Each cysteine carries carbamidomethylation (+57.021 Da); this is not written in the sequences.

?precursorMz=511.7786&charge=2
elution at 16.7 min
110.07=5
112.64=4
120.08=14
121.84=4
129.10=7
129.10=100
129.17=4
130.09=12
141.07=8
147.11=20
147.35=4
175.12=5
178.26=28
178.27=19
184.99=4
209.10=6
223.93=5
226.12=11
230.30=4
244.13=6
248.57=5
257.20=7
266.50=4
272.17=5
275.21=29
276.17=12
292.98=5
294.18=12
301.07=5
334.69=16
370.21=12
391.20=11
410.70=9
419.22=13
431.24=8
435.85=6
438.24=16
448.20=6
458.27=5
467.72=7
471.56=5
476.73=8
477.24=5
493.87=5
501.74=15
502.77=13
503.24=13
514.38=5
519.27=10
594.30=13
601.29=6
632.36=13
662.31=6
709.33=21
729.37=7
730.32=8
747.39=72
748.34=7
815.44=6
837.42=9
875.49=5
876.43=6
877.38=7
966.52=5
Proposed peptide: FKDLEDKK
Match probability: 99%
Runners-up: n/a
Formula: C46H75N11O15; Calculated mass: 1021.5444 Da; Precursor mass error: -1.7 ppm; Intensity explained: 47%; Backbone bonds with an ion: 6 of 7; Measured neutral mass: 1021.543 Da; Order taken from the database: E5-D6
Matched peaks:
* 120.08 = Imm-F
* 129.10 = y1-H2O
* 130.09 = y1-NH3
* 147.11 = y1
* 244.13 = b4-NH3^2
* 257.20 = y2-H2O
* 275.21 = y2
* 276.17 = b2
* 391.20 = b3
* 438.24 = y7^2
* 502.77 = p-H2O^2
* 519.27 = y4
* 632.36 = y5
* 729.37 = y6-H2O
* 747.39 = y6
* 875.49 = y7

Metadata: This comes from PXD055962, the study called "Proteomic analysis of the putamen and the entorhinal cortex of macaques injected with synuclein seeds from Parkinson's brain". Proteolysis was carried out with trypsin. The instrument was Orbitrap Fusion Lumos, and the fragmentation method was HCD.